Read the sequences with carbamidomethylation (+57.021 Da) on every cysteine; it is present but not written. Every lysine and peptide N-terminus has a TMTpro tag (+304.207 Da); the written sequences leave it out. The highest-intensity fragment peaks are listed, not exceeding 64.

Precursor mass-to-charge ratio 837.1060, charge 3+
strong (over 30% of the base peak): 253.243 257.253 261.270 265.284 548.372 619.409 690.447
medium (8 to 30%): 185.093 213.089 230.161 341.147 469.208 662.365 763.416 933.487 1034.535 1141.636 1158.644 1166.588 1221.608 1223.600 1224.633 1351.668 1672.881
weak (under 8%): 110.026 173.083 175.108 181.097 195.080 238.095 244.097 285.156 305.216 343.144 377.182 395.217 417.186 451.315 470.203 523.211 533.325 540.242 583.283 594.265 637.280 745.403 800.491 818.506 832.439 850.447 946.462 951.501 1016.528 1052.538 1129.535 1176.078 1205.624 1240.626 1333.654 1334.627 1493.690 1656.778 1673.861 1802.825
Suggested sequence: EVETSTTNGQPDQQAAPK - confident, 99%
Modifications: only the fixed ones
Elemental formula: C93[13C]14H175N25[15N]4O39
Peptide ends: one end was not made by the enzyme
Order taken from the database: E1-V2, P11-Q13
Fragment annotation: 451.32 is y1, 548.37 is y2, 619.41 is y3, 690.45 is y4, 818.51 is y5, 1158.64 is y8, 533.33 is b2, 662.37 is b3, 763.42 is b4, 850.45 is b5, 951.50 is b6, 1052.54 is b7, 1166.59 is b8, 1223.60 is b9, 1351.67 is b10, 745.40 is b4-H2O, 832.44 is b5-H2O, 933.49 is b6-H2O, 1034.54 is b7-H2O, 1333.65 is b10-H2O, 1334.63 is b10-NH3, 1802.83 is b14-NH3, 185.09 is PD-CO internal, 213.09 is PD internal, 341.15 is QPD internal, 540.24 is PDQQA internal, 305.22 is tag ion

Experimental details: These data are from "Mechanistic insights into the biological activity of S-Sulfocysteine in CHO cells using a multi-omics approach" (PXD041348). The specimen is from Cricetulus griseus. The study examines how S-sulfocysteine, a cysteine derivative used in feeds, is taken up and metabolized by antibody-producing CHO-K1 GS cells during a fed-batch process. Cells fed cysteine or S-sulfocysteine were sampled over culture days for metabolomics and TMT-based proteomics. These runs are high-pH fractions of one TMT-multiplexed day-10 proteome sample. Recorded for this sample: run type: fraction series; strain: CHO-K1 GS; material: cells; extract: tryptic peptides, high pH reversed-phase fraction; fraction: fraction 1. Digestion protease: trypsin. MS instrument: timsTOF Pro.